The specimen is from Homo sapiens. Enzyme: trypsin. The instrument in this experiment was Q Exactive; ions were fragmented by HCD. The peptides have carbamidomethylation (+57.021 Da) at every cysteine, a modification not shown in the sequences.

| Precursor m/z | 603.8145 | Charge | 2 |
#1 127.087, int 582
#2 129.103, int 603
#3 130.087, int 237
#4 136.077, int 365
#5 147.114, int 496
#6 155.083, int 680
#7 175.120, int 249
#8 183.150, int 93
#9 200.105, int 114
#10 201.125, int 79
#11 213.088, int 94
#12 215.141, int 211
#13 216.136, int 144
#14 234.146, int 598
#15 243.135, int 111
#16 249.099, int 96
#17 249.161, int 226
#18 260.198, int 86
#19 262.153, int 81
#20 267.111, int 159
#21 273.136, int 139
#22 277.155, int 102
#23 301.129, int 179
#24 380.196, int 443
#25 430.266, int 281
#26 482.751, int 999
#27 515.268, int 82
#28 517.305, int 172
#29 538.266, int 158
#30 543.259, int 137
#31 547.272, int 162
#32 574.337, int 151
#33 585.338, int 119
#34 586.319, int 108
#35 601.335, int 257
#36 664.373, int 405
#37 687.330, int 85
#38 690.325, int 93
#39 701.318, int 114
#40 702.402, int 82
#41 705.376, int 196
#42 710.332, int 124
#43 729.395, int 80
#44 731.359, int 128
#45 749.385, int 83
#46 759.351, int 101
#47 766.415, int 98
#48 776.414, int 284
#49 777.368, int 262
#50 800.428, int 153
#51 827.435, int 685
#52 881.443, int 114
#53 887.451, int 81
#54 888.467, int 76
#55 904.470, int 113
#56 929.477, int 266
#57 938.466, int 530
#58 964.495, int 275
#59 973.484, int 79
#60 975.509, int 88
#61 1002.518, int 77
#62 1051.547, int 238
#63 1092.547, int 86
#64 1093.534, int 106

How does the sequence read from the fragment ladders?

For the precursor at m/z 603.8145 in charge state 2+, the neutral mass is 1205.614 Da.

y series | from C-terminus | start H2O + H+ (19.018):
y1 147.114: +128.096 = K
y2 234.146: +87.032 = S
y4 430.266: +196.120 = a gap that fits P + V (order open)
y5 517.305: +87.039 = S
y6 664.373: +147.068 = F
y7 827.435: +163.062 = Y
y8 964.495: +137.060 = H
y9 1093.534: +129.039 = E
The last y ion falls 113.09 short of MH+, which corresponds to L/I

The b ions, taken from the N-terminus, build up from a proton (1.007):
b2 243.135: +242.128 = a gap that fits E + L/I, or K + N (order open)
b3 380.196: +137.061 = H
b4 543.259: +163.063 = Y
b5 690.325: +147.066 = F
b6 777.368: +87.043 = S
b8 973.484: +196.116 = a gap that fits P + V (order open)
End of the b ladder to MH+ - H2O: 215.13 = a gap that fits K + S (order open)

What the steps support is LEHYFS[196.116 Da]SK; they leave the rest open. L stands for leucine or isoleucine, which have the same mass.

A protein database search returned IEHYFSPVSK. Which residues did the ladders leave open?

196.116: PV, 196.121 by calculation
The peptide's calculated mass is 1205.608 Da.

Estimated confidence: high
Identified fragments: 129.103 = y1-H2O, 130.087 = y1-NH3, 136.077 = immonium Y, 147.114 = y1, 215.141 = a2, 216.136 = y2-H2O, 234.146 = y2, 243.135 = b2, 249.099 = internal EH-H2O, 267.111 = internal EH, 273.136 = internal HY-CO, 301.129 = internal HY, 380.196 = b3, 430.266 = y4, 482.751 = y8++, 515.268 = a4, 517.305 = y5, 538.266 = y9-H2O++, 543.259 = b4, 547.272 = y9++, 664.373 = y6, 690.325 = b5, 759.351 = b6-H2O, 777.368 = b6, 827.435 = y7, 964.495 = y8, 973.484 = b8, 1093.534 = y9